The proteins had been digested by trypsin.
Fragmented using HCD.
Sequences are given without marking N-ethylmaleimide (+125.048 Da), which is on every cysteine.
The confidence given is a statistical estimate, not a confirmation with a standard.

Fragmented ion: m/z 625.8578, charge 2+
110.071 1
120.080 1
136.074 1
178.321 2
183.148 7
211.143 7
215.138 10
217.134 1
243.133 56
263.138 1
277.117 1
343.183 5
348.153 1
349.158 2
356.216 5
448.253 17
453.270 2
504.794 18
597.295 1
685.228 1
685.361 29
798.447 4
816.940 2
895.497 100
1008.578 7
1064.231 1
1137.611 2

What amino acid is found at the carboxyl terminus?
R, that is, arginine.

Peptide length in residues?
Length: 11 residues.

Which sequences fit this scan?
IEIPLPNEVAR
ID confidence: 99%

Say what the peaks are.
mz,ion
895.497,y8
243.133,b2
685.361,y6
504.794,y9(2+)
448.253,y8(2+)
215.138,a2
211.143,IP internal
1008.578,y9
183.148,IP-28 internal
343.183,y6(2+)
356.216,b3
798.447,y7
453.270,b4

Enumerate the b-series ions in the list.
b2, b3 and b4.

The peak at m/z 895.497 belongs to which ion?
The peak at m/z 895.497 belongs to y8, i.e. the last 8 residues (PLPNEVAR), charge 1+.

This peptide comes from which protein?
RHTO0S15e04984g1_1 (RHTO0S_15e04984g, A0A061BDI2, Rhodotorula toruloides), residues 313 to 323; the same sequence is also encoded elsewhere (other genes: 2).